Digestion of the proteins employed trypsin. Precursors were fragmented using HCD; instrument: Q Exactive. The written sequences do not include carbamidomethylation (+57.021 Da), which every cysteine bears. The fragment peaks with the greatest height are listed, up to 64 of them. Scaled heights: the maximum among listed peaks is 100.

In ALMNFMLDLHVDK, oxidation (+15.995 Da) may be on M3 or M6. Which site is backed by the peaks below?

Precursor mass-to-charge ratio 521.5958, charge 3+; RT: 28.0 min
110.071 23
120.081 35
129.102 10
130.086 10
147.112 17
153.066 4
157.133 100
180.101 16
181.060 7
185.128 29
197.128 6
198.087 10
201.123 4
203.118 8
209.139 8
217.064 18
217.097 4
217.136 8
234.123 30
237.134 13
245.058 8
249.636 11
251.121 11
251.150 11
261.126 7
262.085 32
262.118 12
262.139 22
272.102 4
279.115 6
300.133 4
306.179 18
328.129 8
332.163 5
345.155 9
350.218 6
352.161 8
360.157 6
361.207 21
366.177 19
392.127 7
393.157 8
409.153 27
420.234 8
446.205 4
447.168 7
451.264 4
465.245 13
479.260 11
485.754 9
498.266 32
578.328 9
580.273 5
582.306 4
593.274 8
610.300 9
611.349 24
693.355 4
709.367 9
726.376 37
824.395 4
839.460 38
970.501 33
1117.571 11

The observation of y8++ at 485.754, y8 at 970.501 and y9 at 1117.571 is consistent with M3 and inconsistent with M6. Site = M3; peptide = ALM(+15.99)NFMLDLHVDK.

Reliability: 0.99
Peak annotations:
110.071  imm. H
120.081  imm. F
129.102  y1-H2O
130.086  y1-NH3
147.112  y1
157.133  a2
185.128  b2
209.139  HV-CO internal
234.123  NF-CO internal
237.134  HV internal
249.636  y4++
251.121  FM-CO internal
251.150  LH internal
261.126  LM(+15.99) internal
262.085  M(+15.99)N internal
262.118  NF internal
262.139  y2
279.115  FM internal
306.179  y5++
332.163  b3
350.218  LHV internal
352.161  HVD internal
360.157  MLD internal
361.207  y3
366.177  DLH internal
393.157  NFM internal
409.153  M(+15.99)NF internal
420.234  y7++
446.205  b4
465.245  DLHV internal
479.260  LDLH internal
485.754  y8++
498.266  y4
593.274  b5
611.349  y5
726.376  y6
839.460  y7
970.501  y8
1117.571  y9